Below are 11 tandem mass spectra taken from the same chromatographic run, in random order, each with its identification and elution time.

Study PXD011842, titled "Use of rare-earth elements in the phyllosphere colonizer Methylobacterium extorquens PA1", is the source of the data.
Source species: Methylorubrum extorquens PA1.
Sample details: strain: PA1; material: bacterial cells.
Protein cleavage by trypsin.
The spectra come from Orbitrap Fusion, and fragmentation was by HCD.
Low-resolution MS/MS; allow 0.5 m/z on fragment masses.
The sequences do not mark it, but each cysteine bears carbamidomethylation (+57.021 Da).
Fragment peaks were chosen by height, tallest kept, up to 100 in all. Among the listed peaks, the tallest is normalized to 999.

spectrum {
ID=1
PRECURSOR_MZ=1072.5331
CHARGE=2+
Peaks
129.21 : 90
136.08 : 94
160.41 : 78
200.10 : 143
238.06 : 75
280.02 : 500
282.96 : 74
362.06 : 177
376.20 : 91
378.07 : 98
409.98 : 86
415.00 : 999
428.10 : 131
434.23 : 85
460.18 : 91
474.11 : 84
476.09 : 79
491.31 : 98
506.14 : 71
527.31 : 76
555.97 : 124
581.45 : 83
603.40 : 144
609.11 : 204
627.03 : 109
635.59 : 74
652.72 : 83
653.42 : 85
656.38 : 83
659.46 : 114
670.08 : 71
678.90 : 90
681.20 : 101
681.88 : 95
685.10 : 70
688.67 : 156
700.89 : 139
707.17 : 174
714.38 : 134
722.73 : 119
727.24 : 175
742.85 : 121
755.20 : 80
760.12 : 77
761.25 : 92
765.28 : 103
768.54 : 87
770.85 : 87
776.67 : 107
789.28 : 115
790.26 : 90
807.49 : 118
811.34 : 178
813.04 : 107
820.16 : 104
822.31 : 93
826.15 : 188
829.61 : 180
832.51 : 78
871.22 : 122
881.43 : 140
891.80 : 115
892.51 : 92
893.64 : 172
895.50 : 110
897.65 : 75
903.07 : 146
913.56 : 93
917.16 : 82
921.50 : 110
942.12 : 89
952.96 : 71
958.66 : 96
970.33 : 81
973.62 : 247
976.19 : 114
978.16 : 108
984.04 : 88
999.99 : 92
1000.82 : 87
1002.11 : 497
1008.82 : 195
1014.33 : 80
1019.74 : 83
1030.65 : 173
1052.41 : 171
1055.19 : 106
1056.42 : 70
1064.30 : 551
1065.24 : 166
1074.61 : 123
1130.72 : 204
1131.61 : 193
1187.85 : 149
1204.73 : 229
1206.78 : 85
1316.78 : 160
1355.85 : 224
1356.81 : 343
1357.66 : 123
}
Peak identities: y6 = 603.40, y8 = 829.61, y11 = 1130.72, y13 = 1355.85, b3 = 200.10, b5 = 474.11, b7 = 789.28, b9 = 1014.33, y1-18 = 129.21
Putative peptide: AAGNCWEPKPGFPEKIAGSK
Assignment confidence: firm, 98%
RT (min): 43.6

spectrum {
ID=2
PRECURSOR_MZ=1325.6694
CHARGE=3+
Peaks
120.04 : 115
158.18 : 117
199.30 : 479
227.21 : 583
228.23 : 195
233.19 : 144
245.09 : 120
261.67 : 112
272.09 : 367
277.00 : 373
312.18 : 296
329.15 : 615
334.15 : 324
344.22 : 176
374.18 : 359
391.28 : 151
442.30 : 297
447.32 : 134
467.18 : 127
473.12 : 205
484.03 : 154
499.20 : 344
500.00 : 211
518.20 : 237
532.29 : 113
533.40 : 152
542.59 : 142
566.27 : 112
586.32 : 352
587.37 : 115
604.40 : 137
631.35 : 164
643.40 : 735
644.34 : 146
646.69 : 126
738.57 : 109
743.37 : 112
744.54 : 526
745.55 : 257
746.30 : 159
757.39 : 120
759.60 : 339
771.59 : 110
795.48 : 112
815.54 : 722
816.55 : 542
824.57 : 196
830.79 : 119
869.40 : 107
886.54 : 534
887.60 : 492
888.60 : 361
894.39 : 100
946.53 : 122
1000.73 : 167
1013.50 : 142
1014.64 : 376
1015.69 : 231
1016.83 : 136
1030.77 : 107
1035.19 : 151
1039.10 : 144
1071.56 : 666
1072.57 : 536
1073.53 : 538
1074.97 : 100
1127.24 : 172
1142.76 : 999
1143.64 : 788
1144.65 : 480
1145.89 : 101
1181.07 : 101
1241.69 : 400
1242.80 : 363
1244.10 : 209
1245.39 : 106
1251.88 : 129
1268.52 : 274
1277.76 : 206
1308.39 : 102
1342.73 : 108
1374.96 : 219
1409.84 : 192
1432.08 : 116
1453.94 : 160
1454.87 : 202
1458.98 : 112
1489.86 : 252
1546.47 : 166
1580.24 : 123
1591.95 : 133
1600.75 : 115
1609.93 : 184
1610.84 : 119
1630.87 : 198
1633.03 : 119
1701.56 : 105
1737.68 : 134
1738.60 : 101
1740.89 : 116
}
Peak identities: y2 = 272.09, y3 = 329.15, y4 = 442.30, y5 = 499.20, y6 = 586.32, y7 = 643.40, y8 = 744.54, y9 = 815.54, y10 = 886.54, y11 = 1014.64, y12 = 1071.56, y13 = 1142.76, y14 = 1241.69, y15 = 1342.73, y18 = 1630.87, y29(2+) = 1432.08, y32(2+) = 1580.24, b2 = 227.21, b3 = 374.18, b6 = 631.35, b7 = 759.60, b10 = 1000.73, b20(2+) = 1073.53, y1-17 = 158.18, y3-17 = 312.18, b25-18(2+) = 1308.39, a2 = 199.30, immonium F = 120.04, y6 M+1 = 587.37, y7 M+1 = 644.34, y8 M+1 = 745.55, y11 M+1 = 1015.69, y12 M+1 = 1072.57, y13 M+1 = 1143.64, y14 M+1 = 1242.80
Putative peptide: ILFEGAQGALLDVDHGTYPFVTSSNTVAGQAATGSGLGPR
Assignment confidence: firm, 99%
RT (min): 92.5

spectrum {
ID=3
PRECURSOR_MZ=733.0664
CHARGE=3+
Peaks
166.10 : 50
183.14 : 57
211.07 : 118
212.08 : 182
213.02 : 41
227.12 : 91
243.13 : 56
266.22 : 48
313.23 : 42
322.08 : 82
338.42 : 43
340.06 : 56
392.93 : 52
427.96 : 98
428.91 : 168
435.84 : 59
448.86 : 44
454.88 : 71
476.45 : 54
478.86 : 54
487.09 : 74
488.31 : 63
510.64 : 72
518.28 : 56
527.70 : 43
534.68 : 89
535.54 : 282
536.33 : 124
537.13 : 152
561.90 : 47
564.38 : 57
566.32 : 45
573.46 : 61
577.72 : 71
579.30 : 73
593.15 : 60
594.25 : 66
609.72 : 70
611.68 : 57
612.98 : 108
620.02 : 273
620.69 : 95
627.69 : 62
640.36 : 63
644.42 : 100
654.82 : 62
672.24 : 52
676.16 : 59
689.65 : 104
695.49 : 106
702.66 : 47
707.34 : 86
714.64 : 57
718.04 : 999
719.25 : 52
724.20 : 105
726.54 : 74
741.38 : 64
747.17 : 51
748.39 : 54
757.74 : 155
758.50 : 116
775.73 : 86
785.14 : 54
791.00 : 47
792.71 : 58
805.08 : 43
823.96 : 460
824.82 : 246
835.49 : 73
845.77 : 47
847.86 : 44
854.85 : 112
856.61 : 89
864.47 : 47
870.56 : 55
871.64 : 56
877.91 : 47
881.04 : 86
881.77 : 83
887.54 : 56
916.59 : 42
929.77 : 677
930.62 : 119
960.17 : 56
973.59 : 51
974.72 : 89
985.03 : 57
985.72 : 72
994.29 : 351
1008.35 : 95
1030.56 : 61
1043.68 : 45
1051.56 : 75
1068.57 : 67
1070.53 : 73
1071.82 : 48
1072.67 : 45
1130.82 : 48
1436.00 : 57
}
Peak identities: y7 = 856.61, y7(2+) = 428.91, y9 = 1068.57, y11(2+) = 612.98, y13(2+) = 718.04, y14(2+) = 775.73, y15(2+) = 823.96, y16(2+) = 881.04, y17(2+) = 929.77, y17(3+) = 620.02, y18(2+) = 994.29, y19(3+) = 695.49, b2 = 211.07, b3 = 340.06, b9 = 973.59, b10 = 1030.56, b14(2+) = 707.34, y9-17 = 1051.56, b3-18 = 322.08, a2 = 183.14
Putative peptide: LPEPNPDPLGVPDAILMRPR
Assignment confidence: firm, 99%
RT (min): 80.0

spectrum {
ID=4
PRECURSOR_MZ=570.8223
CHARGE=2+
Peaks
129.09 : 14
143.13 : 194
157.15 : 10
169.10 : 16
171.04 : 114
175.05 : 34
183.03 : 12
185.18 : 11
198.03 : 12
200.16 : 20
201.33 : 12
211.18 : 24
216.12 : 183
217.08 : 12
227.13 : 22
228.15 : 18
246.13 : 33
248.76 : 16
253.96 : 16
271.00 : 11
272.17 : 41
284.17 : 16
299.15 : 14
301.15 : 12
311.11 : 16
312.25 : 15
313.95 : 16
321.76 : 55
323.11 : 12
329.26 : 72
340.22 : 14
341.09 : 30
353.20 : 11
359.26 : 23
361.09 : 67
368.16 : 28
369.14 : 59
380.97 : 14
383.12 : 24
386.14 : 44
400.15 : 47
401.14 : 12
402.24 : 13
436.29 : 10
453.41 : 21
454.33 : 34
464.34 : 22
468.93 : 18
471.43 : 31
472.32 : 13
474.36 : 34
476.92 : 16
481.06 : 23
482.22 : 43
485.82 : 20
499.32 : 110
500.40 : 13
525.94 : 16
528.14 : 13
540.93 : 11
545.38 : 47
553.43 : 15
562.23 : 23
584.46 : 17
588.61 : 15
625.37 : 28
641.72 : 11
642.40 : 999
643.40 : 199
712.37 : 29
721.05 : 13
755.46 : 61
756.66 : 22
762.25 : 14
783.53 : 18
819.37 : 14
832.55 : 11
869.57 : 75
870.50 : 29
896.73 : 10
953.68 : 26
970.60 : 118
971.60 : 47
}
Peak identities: y1 = 175.05, y3 = 361.09, y4 = 474.36, y5 = 545.38, y6 = 642.40, y6(2+) = 321.76, y7 = 755.46, y8 = 869.57, y9 = 970.60, y9(2+) = 485.82, b2 = 171.04, b3 = 272.17, b4 = 386.14, b5 = 499.32, y6-17 = 625.37, y9-17 = 953.68, b4-18 = 368.16, b4-17 = 369.14, b5-17 = 482.22, a2 = 143.13, b5 M+1 = 500.40, y6 M+1 = 643.40, y8 M+1 = 870.50, y9 M+1 = 971.60
Putative peptide: AVTNLPALGER
Assignment confidence: firm, 99%
RT (min): 48.0

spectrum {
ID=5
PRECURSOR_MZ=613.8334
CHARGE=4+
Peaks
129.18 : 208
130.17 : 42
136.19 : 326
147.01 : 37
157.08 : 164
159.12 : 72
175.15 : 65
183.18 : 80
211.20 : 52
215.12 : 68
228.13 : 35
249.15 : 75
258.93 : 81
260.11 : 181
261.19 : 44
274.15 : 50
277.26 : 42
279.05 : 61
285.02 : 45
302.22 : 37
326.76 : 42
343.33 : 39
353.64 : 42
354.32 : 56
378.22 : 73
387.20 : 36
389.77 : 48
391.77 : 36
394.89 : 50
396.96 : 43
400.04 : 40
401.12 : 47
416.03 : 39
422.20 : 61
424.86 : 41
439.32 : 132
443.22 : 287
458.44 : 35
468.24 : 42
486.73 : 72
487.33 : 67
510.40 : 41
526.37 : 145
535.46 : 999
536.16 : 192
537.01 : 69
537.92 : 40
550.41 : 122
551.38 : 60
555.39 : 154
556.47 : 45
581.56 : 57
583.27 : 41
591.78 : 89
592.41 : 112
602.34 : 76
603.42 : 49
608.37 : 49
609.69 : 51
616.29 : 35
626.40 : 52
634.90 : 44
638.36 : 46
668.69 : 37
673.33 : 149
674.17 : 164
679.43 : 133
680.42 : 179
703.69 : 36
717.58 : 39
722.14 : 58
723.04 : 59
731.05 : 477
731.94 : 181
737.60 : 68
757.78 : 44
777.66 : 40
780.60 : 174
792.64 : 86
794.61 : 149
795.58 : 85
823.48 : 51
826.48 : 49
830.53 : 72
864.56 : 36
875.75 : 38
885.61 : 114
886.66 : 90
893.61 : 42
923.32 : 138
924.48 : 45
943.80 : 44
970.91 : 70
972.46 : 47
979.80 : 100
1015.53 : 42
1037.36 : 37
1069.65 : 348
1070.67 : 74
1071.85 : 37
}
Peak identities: y2 = 260.11, y5 = 602.34, y8 = 885.61, y9 = 972.46, y10 = 1069.65, y10(2+) = 535.46, y11(2+) = 591.78, y12(2+) = 673.33, y13(2+) = 731.05, y14(2+) = 780.60, y17(2+) = 923.32, y18(2+) = 979.80, b2 = 157.08, b6 = 608.37, b8 = 794.61, b9 = 893.61, a2 or y1-18 = 129.18, immonium Y = 136.19, b8 M+1 = 795.58, y10 M+1 = 1070.67
Putative peptide: GVQPLLDAVVDYLPSPADRGEIK
Assignment confidence: firm, 99%
RT (min): 93.4

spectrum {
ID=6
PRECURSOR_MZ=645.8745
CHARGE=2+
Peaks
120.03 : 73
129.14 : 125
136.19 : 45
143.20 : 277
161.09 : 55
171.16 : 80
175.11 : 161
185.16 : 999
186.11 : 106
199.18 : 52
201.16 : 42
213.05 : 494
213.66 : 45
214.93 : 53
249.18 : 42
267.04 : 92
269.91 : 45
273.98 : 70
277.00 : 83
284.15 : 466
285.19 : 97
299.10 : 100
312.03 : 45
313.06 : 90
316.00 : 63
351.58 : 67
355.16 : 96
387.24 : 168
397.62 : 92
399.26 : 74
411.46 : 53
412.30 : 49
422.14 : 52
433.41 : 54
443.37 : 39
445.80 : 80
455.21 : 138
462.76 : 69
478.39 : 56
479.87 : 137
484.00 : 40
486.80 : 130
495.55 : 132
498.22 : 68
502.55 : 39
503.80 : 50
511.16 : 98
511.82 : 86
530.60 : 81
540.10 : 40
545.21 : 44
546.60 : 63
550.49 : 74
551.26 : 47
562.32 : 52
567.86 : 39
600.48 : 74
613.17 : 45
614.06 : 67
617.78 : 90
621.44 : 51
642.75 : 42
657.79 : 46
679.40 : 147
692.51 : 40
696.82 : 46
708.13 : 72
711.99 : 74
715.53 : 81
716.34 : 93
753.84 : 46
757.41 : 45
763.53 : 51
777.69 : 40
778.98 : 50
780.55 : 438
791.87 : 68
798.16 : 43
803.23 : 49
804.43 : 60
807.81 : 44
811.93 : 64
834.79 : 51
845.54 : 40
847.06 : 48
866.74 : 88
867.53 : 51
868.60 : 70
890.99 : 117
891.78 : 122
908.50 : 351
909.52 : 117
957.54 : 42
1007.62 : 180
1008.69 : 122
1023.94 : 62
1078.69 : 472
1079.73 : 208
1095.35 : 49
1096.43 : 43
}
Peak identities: y1 = 175.11, y3 = 387.24, y4 = 550.49, y5 = 679.40, y6 = 780.55, y7 = 908.50, y8 = 1007.62, y9 = 1078.69, b2 = 213.05, b3 = 284.15, b5 = 511.16, a2 = 185.16, a4 = 355.16, immonium Y = 136.19, y7 M+1 = 909.52, y8 M+1 = 1008.69, y9 M+1 = 1079.73
Putative peptide: LVAVQTEYLVR
Assignment confidence: firm, 99%
RT (min): 58.2

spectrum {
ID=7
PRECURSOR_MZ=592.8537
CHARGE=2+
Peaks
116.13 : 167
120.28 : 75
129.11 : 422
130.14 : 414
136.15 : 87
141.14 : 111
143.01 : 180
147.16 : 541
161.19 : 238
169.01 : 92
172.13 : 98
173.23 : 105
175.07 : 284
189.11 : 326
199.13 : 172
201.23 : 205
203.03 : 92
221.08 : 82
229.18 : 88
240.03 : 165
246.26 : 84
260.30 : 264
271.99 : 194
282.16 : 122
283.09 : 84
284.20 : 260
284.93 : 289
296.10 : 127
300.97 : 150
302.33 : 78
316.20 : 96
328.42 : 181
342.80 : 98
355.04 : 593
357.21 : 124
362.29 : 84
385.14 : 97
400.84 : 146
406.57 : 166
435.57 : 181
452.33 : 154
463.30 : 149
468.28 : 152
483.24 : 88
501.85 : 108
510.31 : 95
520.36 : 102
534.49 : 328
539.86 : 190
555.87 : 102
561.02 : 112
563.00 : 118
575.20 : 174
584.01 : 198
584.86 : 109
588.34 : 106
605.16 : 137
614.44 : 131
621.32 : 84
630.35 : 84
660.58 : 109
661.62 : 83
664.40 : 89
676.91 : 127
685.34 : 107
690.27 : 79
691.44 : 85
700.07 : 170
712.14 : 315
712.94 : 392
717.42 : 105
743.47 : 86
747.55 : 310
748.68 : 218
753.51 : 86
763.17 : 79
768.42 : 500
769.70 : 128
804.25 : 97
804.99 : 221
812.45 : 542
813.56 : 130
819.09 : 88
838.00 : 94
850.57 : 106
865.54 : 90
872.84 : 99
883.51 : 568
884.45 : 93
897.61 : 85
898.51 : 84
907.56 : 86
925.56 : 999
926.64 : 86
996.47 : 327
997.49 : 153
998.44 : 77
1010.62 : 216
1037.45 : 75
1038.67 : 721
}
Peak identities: y1 = 147.16, y2 = 260.30, y6 = 614.44, y7 = 743.47, b8 = 812.45, b9 = 925.56, b10 = 1038.67, y1-18 = 129.11, b9-18 = 907.56, precursor-18(2+) = 584.01, b8 M+1 = 813.56, b9 M+1 = 926.64
Putative peptide: GRVEEIAGLIK
Assignment confidence: good, 95%
RT (min): 48.4

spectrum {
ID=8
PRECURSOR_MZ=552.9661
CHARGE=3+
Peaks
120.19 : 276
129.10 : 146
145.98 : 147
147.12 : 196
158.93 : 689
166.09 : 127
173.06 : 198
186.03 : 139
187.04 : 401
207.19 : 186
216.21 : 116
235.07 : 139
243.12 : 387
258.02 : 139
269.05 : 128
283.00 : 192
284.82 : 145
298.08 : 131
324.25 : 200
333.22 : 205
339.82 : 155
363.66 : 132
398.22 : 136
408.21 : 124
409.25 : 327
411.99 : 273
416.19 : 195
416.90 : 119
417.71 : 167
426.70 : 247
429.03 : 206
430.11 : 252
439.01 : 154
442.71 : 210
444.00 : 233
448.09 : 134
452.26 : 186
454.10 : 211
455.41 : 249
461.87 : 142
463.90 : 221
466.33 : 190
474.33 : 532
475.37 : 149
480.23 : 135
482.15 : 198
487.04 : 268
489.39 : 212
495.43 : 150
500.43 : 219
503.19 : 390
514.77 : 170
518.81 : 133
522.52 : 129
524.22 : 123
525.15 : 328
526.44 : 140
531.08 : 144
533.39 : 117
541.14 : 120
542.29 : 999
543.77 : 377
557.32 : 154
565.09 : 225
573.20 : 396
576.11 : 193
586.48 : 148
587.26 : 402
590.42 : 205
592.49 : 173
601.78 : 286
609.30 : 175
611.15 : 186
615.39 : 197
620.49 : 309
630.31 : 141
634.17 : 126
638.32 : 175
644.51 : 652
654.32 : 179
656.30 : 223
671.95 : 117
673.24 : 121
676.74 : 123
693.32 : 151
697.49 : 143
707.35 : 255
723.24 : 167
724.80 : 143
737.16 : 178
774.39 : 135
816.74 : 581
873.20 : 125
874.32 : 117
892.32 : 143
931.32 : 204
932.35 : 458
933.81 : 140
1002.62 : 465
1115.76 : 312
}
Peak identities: y1 = 147.12, y4 = 474.33, y5 = 573.20, y6 = 644.51, y8 = 816.74, y9(2+) = 466.33, y10 = 1002.62, y11 = 1115.76, y13(2+) = 671.95, b2 = 187.04, b3 = 258.02, b6 = 542.29, b8(2+) = 363.66, b13(2+) = 592.49, b7-17 = 638.32, a2 = 158.93, y4 M+1 = 475.37
Putative peptide: DAAGNILADGDAVTLIK
Assignment confidence: firm, 99%
RT (min): 83.0

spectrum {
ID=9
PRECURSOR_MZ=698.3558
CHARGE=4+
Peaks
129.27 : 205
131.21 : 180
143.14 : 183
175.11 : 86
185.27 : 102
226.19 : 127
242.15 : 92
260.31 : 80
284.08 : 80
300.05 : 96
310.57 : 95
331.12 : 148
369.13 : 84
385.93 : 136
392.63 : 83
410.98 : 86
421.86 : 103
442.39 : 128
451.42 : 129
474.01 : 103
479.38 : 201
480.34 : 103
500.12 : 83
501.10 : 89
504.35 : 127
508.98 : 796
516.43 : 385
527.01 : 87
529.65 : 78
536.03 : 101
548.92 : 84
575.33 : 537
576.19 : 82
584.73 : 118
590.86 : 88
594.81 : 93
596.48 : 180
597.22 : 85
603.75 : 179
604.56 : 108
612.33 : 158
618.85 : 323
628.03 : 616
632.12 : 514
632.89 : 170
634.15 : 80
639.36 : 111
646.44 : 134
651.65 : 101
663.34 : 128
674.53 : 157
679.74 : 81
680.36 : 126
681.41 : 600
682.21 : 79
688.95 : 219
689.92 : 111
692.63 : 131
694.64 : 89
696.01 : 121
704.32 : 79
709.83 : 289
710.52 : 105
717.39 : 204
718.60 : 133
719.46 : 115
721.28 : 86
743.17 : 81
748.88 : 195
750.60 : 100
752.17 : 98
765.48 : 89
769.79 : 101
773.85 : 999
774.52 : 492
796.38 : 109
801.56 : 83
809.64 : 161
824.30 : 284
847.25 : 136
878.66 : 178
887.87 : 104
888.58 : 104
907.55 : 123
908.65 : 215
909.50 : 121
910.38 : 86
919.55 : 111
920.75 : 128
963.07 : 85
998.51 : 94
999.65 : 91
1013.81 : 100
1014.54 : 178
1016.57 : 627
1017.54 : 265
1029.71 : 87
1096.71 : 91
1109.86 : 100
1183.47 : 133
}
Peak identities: y1 = 175.11, y4 = 504.35, y5 = 575.33, y6 = 646.44, y7 = 717.39, y9 = 919.55, y10 = 1016.57, y10(2+) = 508.98, b3 = 331.12, b11(2+) = 596.48, b12(2+) = 632.12, b13(2+) = 681.41, b15(2+) = 773.85, b15(3+) = 516.43, y5 M+1 = 576.19, y10 M+1 = 1017.54
Putative peptide: KAMYAAHPHLAAVGQVEPSDAAATLDR
Assignment confidence: firm, 99%
RT (min): 46.1

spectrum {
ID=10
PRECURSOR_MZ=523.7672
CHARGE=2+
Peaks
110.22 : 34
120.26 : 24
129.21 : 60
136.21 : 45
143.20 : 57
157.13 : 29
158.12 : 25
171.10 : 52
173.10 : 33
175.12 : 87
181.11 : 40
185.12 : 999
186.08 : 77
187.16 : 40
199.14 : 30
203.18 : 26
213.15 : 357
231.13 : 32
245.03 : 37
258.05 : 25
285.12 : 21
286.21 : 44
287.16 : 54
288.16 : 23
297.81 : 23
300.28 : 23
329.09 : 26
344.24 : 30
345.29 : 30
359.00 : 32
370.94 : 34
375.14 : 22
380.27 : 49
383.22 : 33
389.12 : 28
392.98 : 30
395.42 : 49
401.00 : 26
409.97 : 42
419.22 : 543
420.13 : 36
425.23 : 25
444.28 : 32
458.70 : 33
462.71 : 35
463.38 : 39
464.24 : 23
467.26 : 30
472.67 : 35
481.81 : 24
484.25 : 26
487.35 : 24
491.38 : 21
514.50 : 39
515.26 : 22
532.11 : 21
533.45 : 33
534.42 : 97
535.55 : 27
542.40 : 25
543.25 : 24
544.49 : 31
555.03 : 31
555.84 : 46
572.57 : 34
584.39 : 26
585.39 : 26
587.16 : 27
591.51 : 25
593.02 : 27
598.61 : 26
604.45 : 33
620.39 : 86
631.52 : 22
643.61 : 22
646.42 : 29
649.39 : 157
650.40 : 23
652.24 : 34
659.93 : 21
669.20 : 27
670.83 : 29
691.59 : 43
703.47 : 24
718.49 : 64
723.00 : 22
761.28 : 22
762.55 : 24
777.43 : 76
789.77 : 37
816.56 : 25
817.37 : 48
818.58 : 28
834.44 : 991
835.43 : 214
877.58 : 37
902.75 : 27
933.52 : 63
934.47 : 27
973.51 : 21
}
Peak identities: y1 = 175.12, y3 = 419.22, y4 = 534.42, y5 = 649.39, y6 = 777.43, y7 = 834.44, y8 = 933.52, b2 = 213.15, y1-18 = 157.13, y7-17 = 817.37, a2 = 185.12, y3 M+1 = 420.13, y4 M+1 = 535.55, y5 M+1 = 650.40, y7 M+1 = 835.43, y8 M+1 = 934.47
Putative peptide: IVGQDDPFR
Assignment confidence: firm, 99%
RT (min): 42.5

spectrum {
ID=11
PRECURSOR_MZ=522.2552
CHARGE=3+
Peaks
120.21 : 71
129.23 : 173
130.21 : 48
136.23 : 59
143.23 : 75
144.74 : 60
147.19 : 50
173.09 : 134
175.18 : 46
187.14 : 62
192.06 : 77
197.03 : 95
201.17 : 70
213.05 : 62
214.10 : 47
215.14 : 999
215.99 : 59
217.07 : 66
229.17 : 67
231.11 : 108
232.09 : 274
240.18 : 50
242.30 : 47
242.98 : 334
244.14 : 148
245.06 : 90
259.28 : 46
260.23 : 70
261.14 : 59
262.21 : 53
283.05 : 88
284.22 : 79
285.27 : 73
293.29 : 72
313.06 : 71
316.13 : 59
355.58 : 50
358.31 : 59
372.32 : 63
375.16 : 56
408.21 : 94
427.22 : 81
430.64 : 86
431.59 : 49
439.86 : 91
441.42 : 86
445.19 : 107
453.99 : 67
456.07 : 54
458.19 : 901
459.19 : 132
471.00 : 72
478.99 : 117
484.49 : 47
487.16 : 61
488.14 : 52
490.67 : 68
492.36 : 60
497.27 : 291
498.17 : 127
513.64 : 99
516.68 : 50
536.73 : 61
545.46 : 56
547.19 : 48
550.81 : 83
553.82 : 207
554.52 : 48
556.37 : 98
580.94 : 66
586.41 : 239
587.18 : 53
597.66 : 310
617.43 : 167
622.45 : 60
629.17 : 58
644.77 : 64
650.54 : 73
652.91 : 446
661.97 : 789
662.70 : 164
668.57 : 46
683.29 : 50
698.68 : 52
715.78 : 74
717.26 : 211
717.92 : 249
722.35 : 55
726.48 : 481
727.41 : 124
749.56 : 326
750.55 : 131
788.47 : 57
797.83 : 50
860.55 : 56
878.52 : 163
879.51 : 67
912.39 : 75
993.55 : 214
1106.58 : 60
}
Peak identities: y1 = 175.18, y2 = 232.09, y4 = 458.19, y5 = 586.41, y6 = 749.56, y7 = 878.52, y7(2+) = 439.86, y8 = 993.55, y8(2+) = 497.27, y9 = 1106.58, y9(2+) = 553.82, y10(2+) = 597.66, y11(2+) = 661.97, y12(2+) = 726.48, b2 = 242.98, b3 = 372.32, y11-18(2+) = 652.91, a2 = 215.14, immonium Y = 136.23, y6 M+1 = 750.55, y7 M+1 = 879.51
Putative peptide: LEESLDEYKPEGR
Assignment confidence: firm, 99%
RT (min): 37.7